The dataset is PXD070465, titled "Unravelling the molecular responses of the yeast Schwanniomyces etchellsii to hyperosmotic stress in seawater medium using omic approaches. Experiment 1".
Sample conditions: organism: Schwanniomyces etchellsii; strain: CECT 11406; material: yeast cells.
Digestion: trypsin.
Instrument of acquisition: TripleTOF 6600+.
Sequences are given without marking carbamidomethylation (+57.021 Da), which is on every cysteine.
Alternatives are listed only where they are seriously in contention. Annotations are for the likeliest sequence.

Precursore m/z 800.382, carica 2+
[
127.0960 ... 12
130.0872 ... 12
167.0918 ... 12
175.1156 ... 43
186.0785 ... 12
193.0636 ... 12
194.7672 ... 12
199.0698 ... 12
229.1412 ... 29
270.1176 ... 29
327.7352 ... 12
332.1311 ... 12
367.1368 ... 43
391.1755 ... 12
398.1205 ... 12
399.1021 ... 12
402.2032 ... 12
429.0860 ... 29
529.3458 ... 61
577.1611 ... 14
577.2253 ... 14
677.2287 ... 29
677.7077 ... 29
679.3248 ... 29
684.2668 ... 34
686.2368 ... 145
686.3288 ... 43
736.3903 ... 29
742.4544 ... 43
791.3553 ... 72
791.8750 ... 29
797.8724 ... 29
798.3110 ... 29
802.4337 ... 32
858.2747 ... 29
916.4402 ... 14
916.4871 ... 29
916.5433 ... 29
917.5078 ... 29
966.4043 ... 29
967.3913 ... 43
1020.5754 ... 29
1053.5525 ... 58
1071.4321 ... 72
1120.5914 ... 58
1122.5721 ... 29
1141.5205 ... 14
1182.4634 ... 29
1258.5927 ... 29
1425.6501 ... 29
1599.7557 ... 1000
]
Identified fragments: {"y1": 175.12, "y5": 529.35, "b6": 684.27, "prec-NH3++": 791.88, "b7": 798.31, "y8": 802.43, "y9": 916.49, "y10": 1053.55, "b10": 1071.43, "y11-H2O": 1122.57, "b12-NH3": 1182.46, "b14": 1425.65, "prec": 1599.76}
Rank 1: [Gln->pyro-Glu]-QGYQSHNSADGAIIR - 0.90
Mods: cyclisation to pyroglutamate on the N-terminus
Matched intensity: 58%
Measured neutral mass: 1598.749 Da